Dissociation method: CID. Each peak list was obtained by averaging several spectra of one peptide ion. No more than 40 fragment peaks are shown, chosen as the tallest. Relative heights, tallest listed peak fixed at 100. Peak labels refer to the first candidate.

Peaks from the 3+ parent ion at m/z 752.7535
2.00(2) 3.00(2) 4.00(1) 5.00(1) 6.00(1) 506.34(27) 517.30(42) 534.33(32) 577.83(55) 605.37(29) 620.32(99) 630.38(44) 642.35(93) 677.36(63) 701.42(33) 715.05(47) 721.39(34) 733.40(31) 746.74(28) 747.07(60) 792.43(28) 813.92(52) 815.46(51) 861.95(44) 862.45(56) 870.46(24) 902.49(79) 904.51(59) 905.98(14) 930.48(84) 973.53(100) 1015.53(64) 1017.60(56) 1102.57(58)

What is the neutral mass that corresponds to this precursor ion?
Applying (m/z − 1.00728) × 3 yields 2255.239 Da.

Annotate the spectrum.
973.53 y10
620.32 y12++
642.35 b12++
930.48 y18++
902.49 y9
1015.53 y20++
677.36 y20+++
747.07 parent-NH3+++
904.51 b9
1102.57 y11
1017.60 b10
862.45 y17++ 13C
577.83 b11++
813.92 b16++
815.46 y8
715.05 y21+++
630.38 y6
861.95 y17++
517.30 y5
721.39 b14++
701.42 y7
534.33 b5
733.40 y14++
605.37 b6
746.74 parent-H2O+++
506.34 a5
870.46 b17++
905.98 b18++

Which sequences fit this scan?
ILGLHAADLIHEASNAIALGTR
Estimated confidence: 99%